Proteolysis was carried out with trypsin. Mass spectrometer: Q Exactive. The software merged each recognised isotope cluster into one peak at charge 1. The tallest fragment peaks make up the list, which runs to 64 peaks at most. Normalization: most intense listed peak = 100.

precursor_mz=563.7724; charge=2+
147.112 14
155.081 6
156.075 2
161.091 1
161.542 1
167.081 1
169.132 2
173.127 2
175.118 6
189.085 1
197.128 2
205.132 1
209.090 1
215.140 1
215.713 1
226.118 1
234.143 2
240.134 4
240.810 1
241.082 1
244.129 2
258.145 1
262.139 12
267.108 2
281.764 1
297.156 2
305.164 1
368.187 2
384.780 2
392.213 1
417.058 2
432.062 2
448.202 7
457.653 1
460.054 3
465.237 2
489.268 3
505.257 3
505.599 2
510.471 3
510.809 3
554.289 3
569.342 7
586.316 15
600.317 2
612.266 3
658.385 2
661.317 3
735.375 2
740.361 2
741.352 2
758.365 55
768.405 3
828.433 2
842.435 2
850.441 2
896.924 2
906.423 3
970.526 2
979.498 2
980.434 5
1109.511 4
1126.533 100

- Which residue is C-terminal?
  Lysine (K).

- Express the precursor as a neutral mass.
  A neutral mass of 1125.530 Da follows from (m/z − 1.00728) × 2.

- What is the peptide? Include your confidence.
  {"(-17.03)-QEKPVNGEDK": "very high, 99%"}

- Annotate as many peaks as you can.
  y1 147.112 | b2 241.082 | y2-H2O 244.129 | y2 262.139 | y4 448.202 | y6 661.317 | y7-H2O 740.361 | y7 758.365 | b9 980.434 | precursor 1126.533

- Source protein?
  Protein LSM14 homolog A (LSM14A, Q8ND56), residues 328 to 337.

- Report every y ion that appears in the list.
  y1, y2, y4, y6 and y7.